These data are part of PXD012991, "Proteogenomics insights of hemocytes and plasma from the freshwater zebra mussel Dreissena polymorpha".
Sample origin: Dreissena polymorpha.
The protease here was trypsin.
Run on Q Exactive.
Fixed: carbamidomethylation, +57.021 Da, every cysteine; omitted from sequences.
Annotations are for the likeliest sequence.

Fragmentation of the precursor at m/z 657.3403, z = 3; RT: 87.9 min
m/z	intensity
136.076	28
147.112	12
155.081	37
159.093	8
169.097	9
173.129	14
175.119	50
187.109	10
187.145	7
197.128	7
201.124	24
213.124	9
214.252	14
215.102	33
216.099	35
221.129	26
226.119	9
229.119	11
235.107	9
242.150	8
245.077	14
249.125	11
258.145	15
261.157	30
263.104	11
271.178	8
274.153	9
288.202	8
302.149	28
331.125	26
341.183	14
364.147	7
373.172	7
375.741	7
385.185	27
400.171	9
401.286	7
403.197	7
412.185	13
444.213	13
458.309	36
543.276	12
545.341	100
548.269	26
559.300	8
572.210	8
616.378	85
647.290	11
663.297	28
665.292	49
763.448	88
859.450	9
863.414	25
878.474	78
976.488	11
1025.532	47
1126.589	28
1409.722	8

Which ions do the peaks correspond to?
y1+ +R at 175.119, y2+ +L at 288.202, y3+ +L at 401.286, y4+ +G at 458.309, y5+ +S at 545.341, y6+ +A at 616.378, y7+ +F at 763.448, y8+ +D at 878.474, y9+ +F at 1025.532, y10+ +T at 1126.589, b2+ +VD at 215.102, b5+ +SQL at 543.276, y2-NH3+ at 271.178, y13-H2O+ at 1409.722, b4-H2O+ at 412.185, a2+ at 187.109, internal PG at 155.081, internal SQ at 216.099, internal FT-CO at 221.129, internal FD-CO at 235.107, internal QL at 242.150, internal FT at 249.125, internal SGL at 258.145, internal FD at 263.104, internal PGF at 302.149, internal DSQ at 331.125, internal TFD at 364.147, internal PGFT at 403.197, internal PGFTFD at 665.292

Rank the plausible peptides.
1. VDSQLPGFTFDFASGLLR: very high, 99%

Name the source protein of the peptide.
Programmed cell death protein 10 dimerisation domain-containing protein (DPMN_132282, A0A9D4FRA2), residues 45 to 62.

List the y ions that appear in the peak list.
y1, y2, y3, y4, y5, y6, y7, y8, y9 and y10.

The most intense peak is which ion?
m/z: 545.341 | Ion: y5+ | Description: the last 5 residues (SGLLR), charge 1+

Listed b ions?
b2 and b5.